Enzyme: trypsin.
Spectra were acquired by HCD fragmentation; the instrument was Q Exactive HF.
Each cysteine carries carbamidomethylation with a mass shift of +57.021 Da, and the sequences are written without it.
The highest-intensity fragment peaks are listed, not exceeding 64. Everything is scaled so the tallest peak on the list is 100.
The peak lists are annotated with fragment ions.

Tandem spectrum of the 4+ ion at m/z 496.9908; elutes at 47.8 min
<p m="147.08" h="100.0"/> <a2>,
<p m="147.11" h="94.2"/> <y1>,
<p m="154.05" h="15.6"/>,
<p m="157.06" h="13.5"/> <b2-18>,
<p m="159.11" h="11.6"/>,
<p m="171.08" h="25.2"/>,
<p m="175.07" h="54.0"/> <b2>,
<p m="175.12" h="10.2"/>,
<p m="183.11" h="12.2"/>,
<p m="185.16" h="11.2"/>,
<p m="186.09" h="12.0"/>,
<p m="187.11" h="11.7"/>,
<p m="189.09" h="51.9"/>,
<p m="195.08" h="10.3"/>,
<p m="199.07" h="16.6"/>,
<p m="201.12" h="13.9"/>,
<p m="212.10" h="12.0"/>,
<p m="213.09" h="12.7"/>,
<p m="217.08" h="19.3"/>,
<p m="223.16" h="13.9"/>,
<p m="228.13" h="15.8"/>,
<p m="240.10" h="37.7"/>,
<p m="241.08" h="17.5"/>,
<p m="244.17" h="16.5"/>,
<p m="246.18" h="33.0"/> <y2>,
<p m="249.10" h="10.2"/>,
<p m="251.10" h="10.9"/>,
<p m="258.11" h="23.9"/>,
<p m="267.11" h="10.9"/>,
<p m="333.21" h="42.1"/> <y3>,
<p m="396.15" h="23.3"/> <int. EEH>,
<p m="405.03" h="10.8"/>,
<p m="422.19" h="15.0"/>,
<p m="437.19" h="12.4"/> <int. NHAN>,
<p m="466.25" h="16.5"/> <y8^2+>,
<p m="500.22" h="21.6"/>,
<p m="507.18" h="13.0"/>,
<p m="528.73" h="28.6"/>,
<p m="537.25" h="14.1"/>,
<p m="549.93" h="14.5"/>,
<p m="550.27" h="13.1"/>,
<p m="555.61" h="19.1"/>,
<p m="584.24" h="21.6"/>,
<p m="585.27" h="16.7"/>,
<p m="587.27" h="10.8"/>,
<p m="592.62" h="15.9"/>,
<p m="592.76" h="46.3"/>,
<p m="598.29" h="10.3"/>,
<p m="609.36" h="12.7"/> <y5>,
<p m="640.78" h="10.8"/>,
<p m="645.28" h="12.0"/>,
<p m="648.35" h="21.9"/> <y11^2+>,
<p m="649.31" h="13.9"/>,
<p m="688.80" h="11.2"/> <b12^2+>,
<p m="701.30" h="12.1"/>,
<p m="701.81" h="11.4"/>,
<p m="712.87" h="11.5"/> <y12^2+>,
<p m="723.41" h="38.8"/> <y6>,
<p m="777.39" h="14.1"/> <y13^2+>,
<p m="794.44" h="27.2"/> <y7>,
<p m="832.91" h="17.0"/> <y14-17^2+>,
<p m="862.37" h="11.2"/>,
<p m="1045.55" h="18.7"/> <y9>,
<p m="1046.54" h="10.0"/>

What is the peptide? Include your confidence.
SSEQEEHINHANLYSVK
Certainty: 99%

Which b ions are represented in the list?
b2 and b12.

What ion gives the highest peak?
What appears at m/z 147.08 is a2, namely the first 2 residues (SS), charge 1+, minus CO.

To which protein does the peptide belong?
Apyrase apy-1 (apy-1, Q19202, Caenorhabditis elegans), residues 32 to 48.